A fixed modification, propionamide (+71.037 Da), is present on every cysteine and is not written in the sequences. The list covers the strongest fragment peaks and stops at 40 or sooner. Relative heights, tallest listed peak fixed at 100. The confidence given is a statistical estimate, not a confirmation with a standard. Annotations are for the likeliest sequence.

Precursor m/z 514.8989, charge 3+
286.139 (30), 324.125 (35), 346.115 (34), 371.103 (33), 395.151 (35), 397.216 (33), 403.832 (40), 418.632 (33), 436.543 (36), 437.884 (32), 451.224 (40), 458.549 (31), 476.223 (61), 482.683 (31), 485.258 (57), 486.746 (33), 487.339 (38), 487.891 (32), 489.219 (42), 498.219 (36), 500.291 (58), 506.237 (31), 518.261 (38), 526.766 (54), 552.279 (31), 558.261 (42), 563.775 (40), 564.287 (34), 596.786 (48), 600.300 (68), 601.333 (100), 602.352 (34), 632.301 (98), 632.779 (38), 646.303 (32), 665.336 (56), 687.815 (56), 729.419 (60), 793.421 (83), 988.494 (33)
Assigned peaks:
- y4, 564.29
- y5, 665.34
- y6, 793.42
- y6++, 397.22
- y5-CH4SO, 601.33
Peptide: SQM[+15.9949]EEEKTEM[+15.9949]IR
Certainty: probable, 90%
PTMs: oxidation on M3 and oxidation on M10; Molecular formula: C60H103N17O26S2; Calculated mass: 1541.6702 Da; Error: +3.1 ppm; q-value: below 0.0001; Protein's organism: Homo sapiens; Measured neutral mass: 1541.675 Da; Order not shown by the fragments: S1-E6, E9-R12

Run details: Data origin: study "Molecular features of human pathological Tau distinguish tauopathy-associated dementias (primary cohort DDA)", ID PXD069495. The sample originates from Homo sapiens. Sample conditions: material: cerebral cortex; clinical group: Alzheimer disease; extract: sarkosyl-insoluble fraction. Protease used: trypsin. The experiment used timsTOF Pro as its mass spectrometer.